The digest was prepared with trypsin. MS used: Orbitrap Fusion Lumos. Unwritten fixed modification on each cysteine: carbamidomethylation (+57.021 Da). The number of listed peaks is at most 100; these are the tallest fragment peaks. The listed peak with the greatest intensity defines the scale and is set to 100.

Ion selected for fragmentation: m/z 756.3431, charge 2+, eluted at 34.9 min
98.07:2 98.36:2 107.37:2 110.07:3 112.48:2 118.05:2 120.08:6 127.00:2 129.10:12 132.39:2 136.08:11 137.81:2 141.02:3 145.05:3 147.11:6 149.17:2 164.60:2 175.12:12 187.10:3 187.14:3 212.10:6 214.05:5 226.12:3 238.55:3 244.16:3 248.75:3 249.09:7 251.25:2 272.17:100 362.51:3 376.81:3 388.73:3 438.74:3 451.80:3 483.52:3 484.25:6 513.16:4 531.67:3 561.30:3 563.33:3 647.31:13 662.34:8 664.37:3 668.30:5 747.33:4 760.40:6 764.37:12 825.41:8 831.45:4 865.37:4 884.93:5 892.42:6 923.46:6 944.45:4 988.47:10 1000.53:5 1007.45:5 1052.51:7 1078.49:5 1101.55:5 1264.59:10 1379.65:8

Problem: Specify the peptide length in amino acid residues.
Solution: The peptide is 12 residues long.

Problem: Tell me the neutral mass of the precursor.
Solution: 1510.672 Da. Working: subtract the proton mass 1.00728 from the m/z, then multiply by 2.

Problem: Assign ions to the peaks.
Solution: 272.17: y2, 647.31: y5, 175.12: y1, 136.08: imm. Y, 1052.51: y8, 212.10: b2, 923.46: y7, 484.25: y4, 760.40: y6, 747.33: precursor-H2O(2+), 865.37: b7

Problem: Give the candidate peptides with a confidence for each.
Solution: NPTM(+15.99)EYLYPDPR
Certainty: confident
Probable second peptide in the scan: TM(+15.99)WADGAPGYQSGR, 2+, precursor 756.83. Ions: 249.09: b2, 764.37: y7, 892.42: y9, 1007.45: y10, 1078.49: y11